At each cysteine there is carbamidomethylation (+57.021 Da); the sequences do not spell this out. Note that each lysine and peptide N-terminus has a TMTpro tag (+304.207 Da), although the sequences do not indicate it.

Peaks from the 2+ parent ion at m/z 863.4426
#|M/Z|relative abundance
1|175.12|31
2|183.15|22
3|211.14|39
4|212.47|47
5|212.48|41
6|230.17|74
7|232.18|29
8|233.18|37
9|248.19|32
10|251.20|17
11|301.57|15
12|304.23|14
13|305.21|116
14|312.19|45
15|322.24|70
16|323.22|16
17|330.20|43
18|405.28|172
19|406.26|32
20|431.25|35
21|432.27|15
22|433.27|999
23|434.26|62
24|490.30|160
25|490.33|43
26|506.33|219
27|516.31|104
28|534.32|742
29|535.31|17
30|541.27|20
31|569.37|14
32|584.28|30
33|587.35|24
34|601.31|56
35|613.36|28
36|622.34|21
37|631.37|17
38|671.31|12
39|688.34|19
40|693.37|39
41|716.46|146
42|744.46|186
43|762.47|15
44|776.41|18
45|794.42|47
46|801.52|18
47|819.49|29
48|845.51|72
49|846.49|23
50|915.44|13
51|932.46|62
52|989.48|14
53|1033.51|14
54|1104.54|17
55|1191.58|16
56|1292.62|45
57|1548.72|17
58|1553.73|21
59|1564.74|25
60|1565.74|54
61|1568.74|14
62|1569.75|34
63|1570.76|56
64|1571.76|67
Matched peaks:
mz,ion
305.21,cleaved tag
932.46,y9
434.26,b1
601.31,y6
794.42,b5
1292.62,y13
693.37,b4
406.26,a1
175.12,y1
584.28,y6-NH3
622.34,b3
688.34,y7
776.41,b5-H2O
1104.54,y11
535.31,b2
1191.58,y12
1033.51,y10
915.44,y9-NH3
671.31,y7-NH3
Candidate: ETSATPFSPGASNR
Match probability: 90%
Modifications: only the fixed ones
Monoisotopic mass: 1724.8654 Da
Matched intensity: 15%
Protein: Testis expressed 264 (Tex264, A6I2V0)
Position in protein: 236-249
Taxon: Rattus norvegicus
Residues the ladder does not order: P6-F7, P9-N13

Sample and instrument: The sample derives from Rattus norvegicus. Sample details: material: whole brain. The digest was prepared with trypsin. Recorded with HCD fragmentation (instrument: Orbitrap Fusion).